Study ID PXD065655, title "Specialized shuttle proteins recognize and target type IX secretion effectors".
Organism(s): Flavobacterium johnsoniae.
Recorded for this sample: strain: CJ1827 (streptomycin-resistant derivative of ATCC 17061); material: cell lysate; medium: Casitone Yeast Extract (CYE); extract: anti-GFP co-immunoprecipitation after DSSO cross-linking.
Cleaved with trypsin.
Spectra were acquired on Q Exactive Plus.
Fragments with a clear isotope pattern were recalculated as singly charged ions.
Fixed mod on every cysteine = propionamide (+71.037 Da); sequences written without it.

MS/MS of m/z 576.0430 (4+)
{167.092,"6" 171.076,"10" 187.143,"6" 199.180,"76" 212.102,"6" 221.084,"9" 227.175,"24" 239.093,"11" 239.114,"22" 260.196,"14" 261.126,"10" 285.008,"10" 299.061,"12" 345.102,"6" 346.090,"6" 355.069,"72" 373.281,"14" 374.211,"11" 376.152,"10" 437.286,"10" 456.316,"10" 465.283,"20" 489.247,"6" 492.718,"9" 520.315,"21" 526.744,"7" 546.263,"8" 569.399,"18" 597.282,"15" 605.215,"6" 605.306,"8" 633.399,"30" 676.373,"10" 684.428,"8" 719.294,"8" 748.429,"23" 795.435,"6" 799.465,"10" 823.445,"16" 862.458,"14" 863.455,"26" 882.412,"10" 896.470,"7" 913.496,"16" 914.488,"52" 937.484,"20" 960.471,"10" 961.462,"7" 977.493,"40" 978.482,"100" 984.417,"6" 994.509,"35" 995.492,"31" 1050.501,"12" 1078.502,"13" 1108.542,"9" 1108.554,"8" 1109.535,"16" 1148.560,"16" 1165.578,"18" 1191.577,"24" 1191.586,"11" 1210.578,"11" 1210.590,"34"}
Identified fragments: 260.196 y2 +IK; 373.281 y3 +L; 187.143 y3^2+; 520.315 y4 +M[Oxidation]; 633.399 y5 +I; 748.429 y6 +D; 863.455 y7 +N[Deamidated]; 978.482 y8 +D; 227.175 b2 +II; 465.283 b4 +TH; 676.373 b6 +PN; 823.445 b7 +F; 937.484 b8 +N; 994.509 b9 +G; 1108.554 b10 +N; 605.306 b11^2+ +T; 456.316 y4-CH4SO; 569.399 y5-CH4SO; 684.428 y6-CH4SO; 914.488 y8-CH4SO; 960.471 y8-H2O; 961.462 y8-NH3; 977.493 b9-NH3; 489.247 b9-NH3^2+; 546.263 b10-NH3^2+; 1191.586 b11-H2O; 882.412 b16-NH3^2+; 199.180 a2; 437.286 a4; 212.102 internal-PN; 239.114 internal-TH; 261.126 internal-IM[Oxidation]; 346.090 internal-DN[Deamidated]D; 374.211 internal-IM[Oxidation]L; 376.152 internal-DIM[Oxidation]
Best hit: IITHPNFNGNTLDN[Deamidated]DIM[Oxidation]LIK selected as M+1 - 70%; IITHPNFN[Deamidated]GNTLDN[Deamidated]DIM[Oxidation]LIK - 10%; IITHPNFNGN[Deamidated]TLDN[Deamidated]DIM[Oxidation]LIK - 5%
Source protein: Trypsin (P00761)
Protein positions: 78-97